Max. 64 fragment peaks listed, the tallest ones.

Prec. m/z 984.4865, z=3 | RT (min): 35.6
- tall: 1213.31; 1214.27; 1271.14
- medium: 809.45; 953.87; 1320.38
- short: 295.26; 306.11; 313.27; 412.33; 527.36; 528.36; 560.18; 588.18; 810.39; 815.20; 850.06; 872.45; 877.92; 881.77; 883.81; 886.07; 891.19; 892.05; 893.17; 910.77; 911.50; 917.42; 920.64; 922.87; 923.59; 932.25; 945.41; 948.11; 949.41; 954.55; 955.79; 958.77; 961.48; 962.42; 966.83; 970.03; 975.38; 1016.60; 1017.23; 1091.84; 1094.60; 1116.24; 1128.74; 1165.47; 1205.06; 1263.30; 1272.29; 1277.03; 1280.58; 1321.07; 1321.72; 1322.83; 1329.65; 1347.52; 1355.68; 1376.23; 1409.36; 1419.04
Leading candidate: LAQVDPPAQPTMETQDRVETENTGVKP
Reliability: very likely
Modified residues: none | Monoisotopic mass: 2950.4342 Da | Precursor error: +1.2 ppm | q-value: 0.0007 | Protein: Cardiolipin synthase B (clsB, P0AA85) | Location: 387-413 | Species: Escherichia coli
Fragment annotation:
527.36,b5
528.36,b5 13C
809.45,y22+++
920.64,b9
1213.31,y22++
1320.38,y24++

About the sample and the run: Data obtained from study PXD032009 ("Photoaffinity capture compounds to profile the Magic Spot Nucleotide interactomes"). The study covers Escherichia coli and Salmonella enterica subsp. enterica serovar Typhimurium. The digesting enzyme was trypsin. Expect fragment mass errors of up to 0.5 m/z.